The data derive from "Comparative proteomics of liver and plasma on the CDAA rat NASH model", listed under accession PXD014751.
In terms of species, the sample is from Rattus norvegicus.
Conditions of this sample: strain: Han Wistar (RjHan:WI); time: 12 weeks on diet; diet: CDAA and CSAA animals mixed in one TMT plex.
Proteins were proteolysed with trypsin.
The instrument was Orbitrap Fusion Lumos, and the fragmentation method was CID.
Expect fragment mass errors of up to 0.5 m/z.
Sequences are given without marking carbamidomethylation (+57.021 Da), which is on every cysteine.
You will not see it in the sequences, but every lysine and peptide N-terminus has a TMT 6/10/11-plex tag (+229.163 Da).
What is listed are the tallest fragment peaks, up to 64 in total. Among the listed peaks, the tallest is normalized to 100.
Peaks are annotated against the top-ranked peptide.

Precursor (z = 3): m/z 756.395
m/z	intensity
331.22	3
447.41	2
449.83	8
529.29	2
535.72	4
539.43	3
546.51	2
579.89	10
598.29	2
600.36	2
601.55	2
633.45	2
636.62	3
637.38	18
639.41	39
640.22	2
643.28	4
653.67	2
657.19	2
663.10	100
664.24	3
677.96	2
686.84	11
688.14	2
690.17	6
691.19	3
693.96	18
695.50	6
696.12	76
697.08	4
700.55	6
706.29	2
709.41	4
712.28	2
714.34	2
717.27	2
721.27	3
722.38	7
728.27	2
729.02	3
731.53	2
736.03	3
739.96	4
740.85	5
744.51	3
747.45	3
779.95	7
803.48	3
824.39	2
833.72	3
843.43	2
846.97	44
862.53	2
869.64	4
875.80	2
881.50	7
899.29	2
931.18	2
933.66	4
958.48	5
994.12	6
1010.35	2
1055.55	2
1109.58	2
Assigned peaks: 709.41 -> y4, 824.39 -> y5 +D, 881.50 -> y6 +G, 1109.58 -> y8 +DL, 449.83 -> b6++, 579.89 -> b8++ +ME, 637.38 -> b9++ +D, 693.96 -> b10++ +L, 722.38 -> b11++ +G, 779.95 -> b12++ +D, 639.41 -> b13+++ +K, 994.12 -> b14++ +A, 663.10 -> b14+++, 696.12 -> b15+++ +V
Possible sequences: {"VVHAFDMEDLGDKAVY": "99%"}
Backbone bonds with an ion: 9 of 15
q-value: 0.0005
Species: Rattus norvegicus